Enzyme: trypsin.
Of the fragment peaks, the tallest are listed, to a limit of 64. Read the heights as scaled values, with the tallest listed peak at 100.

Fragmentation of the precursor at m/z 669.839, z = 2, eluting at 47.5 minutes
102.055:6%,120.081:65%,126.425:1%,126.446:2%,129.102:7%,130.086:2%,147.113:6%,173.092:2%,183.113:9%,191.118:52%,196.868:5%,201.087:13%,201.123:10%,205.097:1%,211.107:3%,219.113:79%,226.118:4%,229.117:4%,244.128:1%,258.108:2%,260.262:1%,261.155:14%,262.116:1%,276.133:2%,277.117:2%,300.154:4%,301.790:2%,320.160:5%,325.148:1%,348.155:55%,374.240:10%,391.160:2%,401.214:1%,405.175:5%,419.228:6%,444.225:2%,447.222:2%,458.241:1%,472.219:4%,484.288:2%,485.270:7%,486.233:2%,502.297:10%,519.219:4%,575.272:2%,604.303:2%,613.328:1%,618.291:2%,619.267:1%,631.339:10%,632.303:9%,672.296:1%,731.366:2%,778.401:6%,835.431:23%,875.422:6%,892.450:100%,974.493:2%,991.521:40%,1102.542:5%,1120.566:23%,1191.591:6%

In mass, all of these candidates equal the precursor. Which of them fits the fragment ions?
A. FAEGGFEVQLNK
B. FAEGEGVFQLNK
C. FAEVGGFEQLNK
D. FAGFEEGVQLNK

(C)
How many b and y ions does each candidate match? 10 for A, 10 for B, 14 for C and 8 for D.

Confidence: almost certain, 99%
Assigned peaks: Imm-E (102.055), Imm-F (120.081), y1-18 (129.102), y1-17 (130.086), y1 (147.113), internal-AE-28 (173.092), a2 (191.118), internal-AE (201.087), internal-EV-28 (201.123), internal-GF (205.097), internal-EV-18 (211.107), b2 (219.113), internal-EV (229.117), y2-17 (244.128), internal-EQ (258.108), y2 (261.155), internal-GGF (262.116), internal-FE (277.117), internal-AEV (300.154), a3 (320.160), b3 (348.155), y3 (374.240), internal-GGFE (391.160), internal-FEQ (405.175), a4 (419.228), b4 (447.222), y4-18 (484.288), y4-17 (485.270), b5-18 (486.233), y4 (502.297), y5-18 (613.328), y5 (631.339), y6 (778.401), y7 (835.431), y8-17 (875.422), y8 (892.450), y9-17 (974.493), y9 (991.521), y10-18 (1102.542), y10 (1120.566), y11 (1191.591)